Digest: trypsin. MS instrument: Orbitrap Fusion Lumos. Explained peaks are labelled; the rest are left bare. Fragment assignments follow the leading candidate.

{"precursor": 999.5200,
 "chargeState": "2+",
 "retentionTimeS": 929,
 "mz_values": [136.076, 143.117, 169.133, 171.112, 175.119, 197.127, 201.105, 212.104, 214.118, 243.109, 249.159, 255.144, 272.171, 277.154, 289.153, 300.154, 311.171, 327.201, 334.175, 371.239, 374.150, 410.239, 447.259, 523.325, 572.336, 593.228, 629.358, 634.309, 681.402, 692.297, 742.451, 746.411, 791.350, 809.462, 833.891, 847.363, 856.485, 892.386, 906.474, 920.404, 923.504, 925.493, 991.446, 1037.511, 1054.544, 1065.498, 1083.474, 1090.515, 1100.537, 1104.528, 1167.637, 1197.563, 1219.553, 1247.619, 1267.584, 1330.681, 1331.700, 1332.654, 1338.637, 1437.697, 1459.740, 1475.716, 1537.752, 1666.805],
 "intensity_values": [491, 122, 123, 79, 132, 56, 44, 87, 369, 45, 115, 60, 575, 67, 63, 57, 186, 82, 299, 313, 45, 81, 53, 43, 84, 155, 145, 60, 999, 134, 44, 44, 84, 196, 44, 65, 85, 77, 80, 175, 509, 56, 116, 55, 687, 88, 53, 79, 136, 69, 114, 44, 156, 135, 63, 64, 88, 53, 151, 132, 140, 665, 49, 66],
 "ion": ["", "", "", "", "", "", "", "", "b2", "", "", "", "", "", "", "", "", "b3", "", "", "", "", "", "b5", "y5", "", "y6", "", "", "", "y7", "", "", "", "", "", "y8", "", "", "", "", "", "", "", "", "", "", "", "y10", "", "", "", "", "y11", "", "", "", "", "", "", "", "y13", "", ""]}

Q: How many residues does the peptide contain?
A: It contains 18 residues.

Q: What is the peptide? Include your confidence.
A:
1. VNLPVPMFEDNLGPQLSK (high)

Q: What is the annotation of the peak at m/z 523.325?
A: Ion: b5. m/z: 523.325. Corresponds to the first 5 residues (VNLPV), charge 1+.

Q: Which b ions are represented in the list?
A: b2, b3 and b5.

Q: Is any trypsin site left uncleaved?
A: Missed cleavages: none.